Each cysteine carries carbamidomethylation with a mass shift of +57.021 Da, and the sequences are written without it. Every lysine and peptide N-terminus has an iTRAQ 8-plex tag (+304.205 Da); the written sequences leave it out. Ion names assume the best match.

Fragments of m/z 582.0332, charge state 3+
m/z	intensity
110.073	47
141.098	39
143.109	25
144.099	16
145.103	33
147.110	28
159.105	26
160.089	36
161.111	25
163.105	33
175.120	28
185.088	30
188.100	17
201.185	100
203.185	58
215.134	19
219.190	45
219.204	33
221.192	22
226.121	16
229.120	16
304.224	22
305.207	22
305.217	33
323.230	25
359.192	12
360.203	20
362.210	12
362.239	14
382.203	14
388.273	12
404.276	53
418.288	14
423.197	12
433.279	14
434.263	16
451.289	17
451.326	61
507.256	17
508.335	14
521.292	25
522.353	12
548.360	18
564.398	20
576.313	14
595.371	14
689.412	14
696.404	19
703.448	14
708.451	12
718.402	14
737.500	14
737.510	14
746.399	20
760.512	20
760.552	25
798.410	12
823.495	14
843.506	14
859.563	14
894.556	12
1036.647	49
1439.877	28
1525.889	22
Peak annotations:
m/z 451.326: y1 +K
m/z 508.335: y2 +G
m/z 595.371: y3 +S
m/z 708.451: y4 +L
m/z 823.495: y5 +D
m/z 737.510: b1 +K
m/z 1036.647: b4 +LAD
Proposed peptide: KLADLSGK (good)
Formula: C57[13C]21H138N19[15N]3O21 | Monoisotopic mass: 1743.1022 Da | Error: -14.0 ppm | Matched intensity: 12% | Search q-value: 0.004 | Stretches of unproven order: L2-A3

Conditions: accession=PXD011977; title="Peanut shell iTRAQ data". The material is from Arachis hypogaea. Recorded for this sample: run type: fraction series; material: shell; extract: high-pH reversed-phase peptide fraction; itraq channels: mixed treatment conditions. The digest was prepared with trypsin. Instrument | TripleTOF 5600.